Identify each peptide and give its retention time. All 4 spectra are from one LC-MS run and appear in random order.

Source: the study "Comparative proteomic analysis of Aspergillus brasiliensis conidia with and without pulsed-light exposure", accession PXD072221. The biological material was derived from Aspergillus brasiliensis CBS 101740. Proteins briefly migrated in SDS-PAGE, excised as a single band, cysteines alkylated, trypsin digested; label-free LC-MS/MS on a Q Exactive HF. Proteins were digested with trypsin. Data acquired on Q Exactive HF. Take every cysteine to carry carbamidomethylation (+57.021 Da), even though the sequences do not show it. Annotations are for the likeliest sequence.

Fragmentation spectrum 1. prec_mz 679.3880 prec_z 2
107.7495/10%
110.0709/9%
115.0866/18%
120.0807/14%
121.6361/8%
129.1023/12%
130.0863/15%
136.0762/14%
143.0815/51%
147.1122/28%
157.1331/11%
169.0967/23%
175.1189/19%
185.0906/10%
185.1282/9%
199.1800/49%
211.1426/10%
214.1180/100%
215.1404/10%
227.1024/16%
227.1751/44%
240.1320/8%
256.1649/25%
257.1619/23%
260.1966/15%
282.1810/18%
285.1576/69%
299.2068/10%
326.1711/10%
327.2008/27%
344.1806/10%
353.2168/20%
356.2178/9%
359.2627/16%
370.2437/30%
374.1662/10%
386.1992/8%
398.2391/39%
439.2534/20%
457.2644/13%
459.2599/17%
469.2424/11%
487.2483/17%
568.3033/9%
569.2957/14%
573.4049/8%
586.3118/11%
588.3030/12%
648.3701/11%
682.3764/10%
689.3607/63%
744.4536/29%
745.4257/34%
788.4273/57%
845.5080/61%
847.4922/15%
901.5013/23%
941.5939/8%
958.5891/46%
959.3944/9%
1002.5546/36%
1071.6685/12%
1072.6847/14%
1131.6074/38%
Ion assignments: y1 175.1189; y4 459.2599; y5 588.3030; y6 689.3607; y7 788.4273; y8 901.5013; y9 1002.5546; y10 1131.6074; b2 227.1751; b3 356.2178; b4 457.2644; y2-NH3 257.1619; y7-NH3(2+) 386.1992; b4-H2O 439.2534; a2 199.1800; LET-H2O internal 326.1711; LET internal 344.1806
Top candidate: ILETLVTEANVR
How sure: almost certain
Competing matches: -
Probable second peptide in the scan: AAAALITGNTIVIK (2+), giving b2 143.0815; y1 147.1122; b3 214.1180; y2 260.1966; b4 285.1576; y3 359.2627; b5 398.2391; y8 845.5080; y9 958.5891
RT (min): 55.7

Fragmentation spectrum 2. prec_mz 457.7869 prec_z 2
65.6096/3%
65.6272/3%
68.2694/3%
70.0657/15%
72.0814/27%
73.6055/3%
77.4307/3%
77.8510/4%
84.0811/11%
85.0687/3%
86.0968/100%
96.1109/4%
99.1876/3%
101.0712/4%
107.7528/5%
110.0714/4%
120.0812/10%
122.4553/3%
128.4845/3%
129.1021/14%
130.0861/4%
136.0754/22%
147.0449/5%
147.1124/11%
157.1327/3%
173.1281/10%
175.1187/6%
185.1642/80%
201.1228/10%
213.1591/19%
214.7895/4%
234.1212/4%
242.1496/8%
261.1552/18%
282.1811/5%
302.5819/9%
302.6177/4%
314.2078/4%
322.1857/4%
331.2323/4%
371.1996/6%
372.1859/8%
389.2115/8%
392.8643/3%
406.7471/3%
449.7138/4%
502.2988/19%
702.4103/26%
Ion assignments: y1 147.1124; y2 261.1552; y3 389.2115; y4 502.2988; y6 702.4103; b2 213.1591; y1-H2O 129.1021; y1-NH3 130.0861; y3-H2O 371.1996; y3-NH3 372.1859; b3-H2O 282.1811; a2 185.1642; SI-CO internal 173.1281; SI internal 201.1228; LQ internal 242.1496; SIL internal 314.2078; Imm-V 72.0814; Imm-K-NH3 84.0811; Imm-L/I 86.0968; Imm-Q 101.0712
Top candidate: LVSILQNK
How sure: almost certain
Competing matches: -
RT (min): 35.7

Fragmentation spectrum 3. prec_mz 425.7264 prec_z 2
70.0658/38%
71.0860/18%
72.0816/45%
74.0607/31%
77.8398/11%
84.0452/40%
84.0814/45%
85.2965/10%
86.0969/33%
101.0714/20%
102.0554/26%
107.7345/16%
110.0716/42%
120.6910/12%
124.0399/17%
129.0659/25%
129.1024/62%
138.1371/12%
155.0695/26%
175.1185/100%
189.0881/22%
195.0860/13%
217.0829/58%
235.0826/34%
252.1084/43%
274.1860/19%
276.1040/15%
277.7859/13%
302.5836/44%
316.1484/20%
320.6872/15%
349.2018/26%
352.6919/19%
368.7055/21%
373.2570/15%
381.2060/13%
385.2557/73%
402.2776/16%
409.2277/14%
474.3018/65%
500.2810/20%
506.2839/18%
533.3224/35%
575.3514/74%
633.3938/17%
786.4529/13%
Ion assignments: y1 175.1185; y2 274.1860; y3 373.2570; y4 474.3018; y5 575.3514; b2 129.0659; b3 276.1040; y6-H2O(2+) 352.6919; y7-H2O(2+) 381.2060; a2 101.0714; Imm-V 72.0816; Imm-T 74.0607
Top candidate: AGM[Oxidation]TTVVR
How sure: almost certain
Competing matches: -
RT (min): 6.9

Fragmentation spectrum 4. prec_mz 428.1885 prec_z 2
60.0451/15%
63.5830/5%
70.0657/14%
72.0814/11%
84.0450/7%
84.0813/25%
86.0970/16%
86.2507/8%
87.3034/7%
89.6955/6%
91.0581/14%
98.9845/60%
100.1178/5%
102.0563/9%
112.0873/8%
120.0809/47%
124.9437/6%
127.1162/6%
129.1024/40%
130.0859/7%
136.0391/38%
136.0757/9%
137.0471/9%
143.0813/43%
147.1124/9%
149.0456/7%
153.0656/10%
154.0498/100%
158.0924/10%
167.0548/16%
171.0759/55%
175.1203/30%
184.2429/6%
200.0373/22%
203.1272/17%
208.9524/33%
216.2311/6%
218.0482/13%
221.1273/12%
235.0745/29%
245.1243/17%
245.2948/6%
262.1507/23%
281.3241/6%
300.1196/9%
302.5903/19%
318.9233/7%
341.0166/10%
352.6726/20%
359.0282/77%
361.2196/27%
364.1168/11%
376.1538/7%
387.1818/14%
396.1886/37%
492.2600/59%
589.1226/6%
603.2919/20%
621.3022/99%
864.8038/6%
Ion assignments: y1 175.1203; y2 262.1507; y3 361.2196; y4 492.2600; y5 621.3022; b2 235.0745; b3 364.1168; y1-NH3 158.0924; y2-NH3 245.1243; y5-H2O 603.2919; b2-CH4SO 171.0759; b3-CH4SO 300.1196; a1 60.0451; precursor-CH4SO(2+) 396.1886; Imm-V 72.0814; Imm-E-H2O 84.0450; Imm-E 102.0563; Imm-R-NH3 112.0873
Top candidate: SM[Oxidation]EMVSR
How sure: almost certain
Competing matches: -
RT (min): 7.0